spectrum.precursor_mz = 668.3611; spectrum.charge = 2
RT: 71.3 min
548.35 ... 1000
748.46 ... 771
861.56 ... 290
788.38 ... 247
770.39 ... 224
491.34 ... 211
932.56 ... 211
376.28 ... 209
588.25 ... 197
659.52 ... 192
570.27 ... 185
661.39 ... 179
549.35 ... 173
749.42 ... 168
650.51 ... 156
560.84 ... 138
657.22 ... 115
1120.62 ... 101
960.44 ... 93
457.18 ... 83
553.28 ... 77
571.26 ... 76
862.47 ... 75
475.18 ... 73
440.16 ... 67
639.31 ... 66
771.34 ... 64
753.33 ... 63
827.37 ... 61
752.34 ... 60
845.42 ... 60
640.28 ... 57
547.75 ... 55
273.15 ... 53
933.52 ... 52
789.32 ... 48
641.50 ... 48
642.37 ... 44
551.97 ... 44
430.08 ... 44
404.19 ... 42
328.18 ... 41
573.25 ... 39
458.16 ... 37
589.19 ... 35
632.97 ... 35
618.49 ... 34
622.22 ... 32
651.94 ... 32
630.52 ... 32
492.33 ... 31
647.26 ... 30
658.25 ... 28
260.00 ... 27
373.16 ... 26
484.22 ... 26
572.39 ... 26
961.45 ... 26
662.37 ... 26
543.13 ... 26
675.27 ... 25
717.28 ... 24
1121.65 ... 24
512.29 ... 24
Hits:
  SQGMALSLGDK(tmt): firm
Mods: a TMT 6/10/11-plex tag on K11; Theoretical neutral mass: 1334.7067 Da; Precursor error: +0.7 ppm; Intensity explained: 79%; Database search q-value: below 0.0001; Source protein: Coatomer subunit beta (COPB1, P53618); Protein's organism: Homo sapiens; Order not fixed by the main ion series: S1-Q2
Interpreted peaks: 376.28 (y1); 491.34 (y2); 548.35 (y3); 661.39 (y4); 748.46 (y5); 861.56 (y6); 932.56 (y7); 1120.62 (y9); 560.84 (y9^2); 273.15 (b3); 404.19 (b4); 475.18 (b5); 588.25 (b6); 675.27 (b7); 788.38 (b8); 845.42 (b9); 960.44 (b10); 457.18 (b5-H2O); 570.27 (b6-H2O); 657.22 (b7-H2O); 770.39 (b8-H2O); 827.37 (b9-H2O); 659.52 (prec-H2O^2); 492.33 (y2 iso1); 549.35 (y3 iso1); 589.19 (b6 iso1); 662.37 (y4 iso1); 749.42 (y5 iso1); 789.32 (b8 iso1); 862.47 (y6 iso1); 933.52 (y7 iso1); 961.45 (b10 iso1); 1121.65 (y9 iso1)

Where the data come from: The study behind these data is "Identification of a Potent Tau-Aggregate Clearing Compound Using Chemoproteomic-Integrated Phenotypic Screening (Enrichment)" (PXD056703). Sample: Homo sapiens. Experimental condition: strain: SH-SY5Y; material: cell lysate; extract: streptavidin enrichment of probe-labelled proteins. Proteins were cut into peptides with trypsin. Data were collected with CID fragmentation on Orbitrap Fusion Lumos. Expect fragment mass errors of up to 0.5 m/z.